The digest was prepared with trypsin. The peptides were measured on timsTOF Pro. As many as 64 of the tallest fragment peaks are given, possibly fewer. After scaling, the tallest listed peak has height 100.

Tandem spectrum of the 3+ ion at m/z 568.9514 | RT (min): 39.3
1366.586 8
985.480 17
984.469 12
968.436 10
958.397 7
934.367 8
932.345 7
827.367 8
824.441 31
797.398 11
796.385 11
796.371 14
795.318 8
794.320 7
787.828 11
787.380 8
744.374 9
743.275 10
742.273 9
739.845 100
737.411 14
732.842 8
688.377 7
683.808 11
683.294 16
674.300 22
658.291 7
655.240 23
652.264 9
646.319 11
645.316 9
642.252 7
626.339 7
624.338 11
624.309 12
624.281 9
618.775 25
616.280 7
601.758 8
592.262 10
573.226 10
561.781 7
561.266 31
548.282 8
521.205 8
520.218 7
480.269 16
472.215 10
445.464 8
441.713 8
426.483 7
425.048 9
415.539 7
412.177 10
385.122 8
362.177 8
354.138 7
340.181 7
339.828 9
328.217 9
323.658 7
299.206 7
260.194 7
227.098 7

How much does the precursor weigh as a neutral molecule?
Using (m/z − 1.00728) × 3, the mass is 1703.832 Da.

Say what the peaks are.
- y_2, 260.19
- y_3-H2O, 299.21
- HC[+57.0215]S internal, 385.12
- y_4, 480.27
- y_10 2+, 561.27
- y_11 2+, 618.78
- y_6, 624.34
- y_12-H2O 2+, 674.30
- y_12 2+, 683.29
- y_7, 737.41
- y_13 2+, 739.85
- y_14-H2O 2+, 787.38
- y_14 2+, 796.39
- y_8, 824.44
- b_8, 968.44
- y_9, 984.47

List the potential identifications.
* LLIEDHC[+57.0215]SLGSYGLK (confidence 99%)